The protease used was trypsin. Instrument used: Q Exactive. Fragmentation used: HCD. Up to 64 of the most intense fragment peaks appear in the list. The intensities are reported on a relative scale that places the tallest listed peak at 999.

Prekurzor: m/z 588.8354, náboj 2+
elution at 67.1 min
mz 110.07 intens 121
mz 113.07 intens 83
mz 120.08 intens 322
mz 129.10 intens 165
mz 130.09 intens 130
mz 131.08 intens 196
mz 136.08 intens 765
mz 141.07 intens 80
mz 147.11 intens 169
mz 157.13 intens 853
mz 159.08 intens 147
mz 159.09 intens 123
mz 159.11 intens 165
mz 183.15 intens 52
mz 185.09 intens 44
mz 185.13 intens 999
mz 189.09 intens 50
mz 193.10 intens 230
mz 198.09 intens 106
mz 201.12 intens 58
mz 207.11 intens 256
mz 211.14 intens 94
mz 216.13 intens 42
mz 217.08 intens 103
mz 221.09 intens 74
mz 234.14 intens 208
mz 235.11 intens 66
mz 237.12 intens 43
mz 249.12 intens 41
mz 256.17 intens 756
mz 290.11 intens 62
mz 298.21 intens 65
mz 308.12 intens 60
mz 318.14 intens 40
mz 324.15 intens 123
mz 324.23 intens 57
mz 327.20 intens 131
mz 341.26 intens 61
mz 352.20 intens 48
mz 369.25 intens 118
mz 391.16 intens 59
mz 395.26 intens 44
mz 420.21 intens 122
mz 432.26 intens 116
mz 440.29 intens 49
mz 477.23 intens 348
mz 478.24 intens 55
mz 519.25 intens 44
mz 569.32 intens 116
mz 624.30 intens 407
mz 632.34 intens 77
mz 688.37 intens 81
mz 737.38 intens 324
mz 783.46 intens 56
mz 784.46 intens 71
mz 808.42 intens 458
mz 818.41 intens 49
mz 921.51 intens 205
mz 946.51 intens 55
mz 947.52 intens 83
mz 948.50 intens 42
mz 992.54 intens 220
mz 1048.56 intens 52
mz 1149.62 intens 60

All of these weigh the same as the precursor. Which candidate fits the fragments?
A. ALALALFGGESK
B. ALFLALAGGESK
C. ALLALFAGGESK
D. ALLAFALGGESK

A
In terms of matched b and y ions, the counts are 13 for A, 6 for B, 9 for C and 9 for D.

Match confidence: confident
Fragment matches:
* 185.13 = b2
* 157.13 = a2
* 256.17 = b3
* 808.42 = y8
* 624.30 = y6
* 477.23 = y5
* 737.38 = y7
* 120.08 = imm(F)
* 992.54 = y10
* 234.14 = y2
* 921.51 = y9
* 147.11 = y1
* 129.10 = y1-18
* 130.09 = y1-17
* 420.21 = y4
* 369.25 = b4
* 217.08 = int ES
* 298.21 = int LAL
* 341.26 = a4
* 391.16 = int FGGE
* 189.09 = int ES-28
* 440.29 = b5
* 216.13 = y2-18